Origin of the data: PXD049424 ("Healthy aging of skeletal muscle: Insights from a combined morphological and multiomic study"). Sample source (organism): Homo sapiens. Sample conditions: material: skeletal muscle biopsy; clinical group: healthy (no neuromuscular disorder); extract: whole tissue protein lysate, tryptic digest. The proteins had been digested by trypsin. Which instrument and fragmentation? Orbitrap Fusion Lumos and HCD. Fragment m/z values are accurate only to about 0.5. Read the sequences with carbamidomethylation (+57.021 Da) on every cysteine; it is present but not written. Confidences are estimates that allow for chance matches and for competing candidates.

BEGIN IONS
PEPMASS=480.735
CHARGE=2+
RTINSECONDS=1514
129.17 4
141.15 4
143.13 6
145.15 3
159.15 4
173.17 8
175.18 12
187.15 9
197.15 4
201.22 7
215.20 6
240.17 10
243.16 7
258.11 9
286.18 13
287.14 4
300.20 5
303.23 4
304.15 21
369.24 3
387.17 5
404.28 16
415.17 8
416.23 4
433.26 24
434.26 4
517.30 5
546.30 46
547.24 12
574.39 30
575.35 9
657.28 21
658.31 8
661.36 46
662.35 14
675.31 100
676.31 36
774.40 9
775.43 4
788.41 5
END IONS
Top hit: DGIEIEER
ID confidence: 0.99
Monoisotopic mass: 959.4560 Da | Bonds covered: 6 of 7 | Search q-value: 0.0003 | Protein match: Titin (TTN, Q8WZ42) | Residues: 26753-26760 | Measured neutral mass: 959.455 Da | Order not fixed by the main ion series: D1-G2
What each peak is: 145.15 (a2+) | 173.17 (b2+) | 175.18 (y1+) | 258.11 (a3+) | 286.18 (b3+) | 304.15 (y2+) | 387.17 (a4+) | 415.17 (b4+) | 433.26 (y3+) | 434.26 (y3+ 13C) | 546.30 (y4+) | 547.24 (y4+ 13C) | 657.28 (b6+) | 675.31 (y5+) | 676.31 (y5+ 13C) | 788.41 (y6+)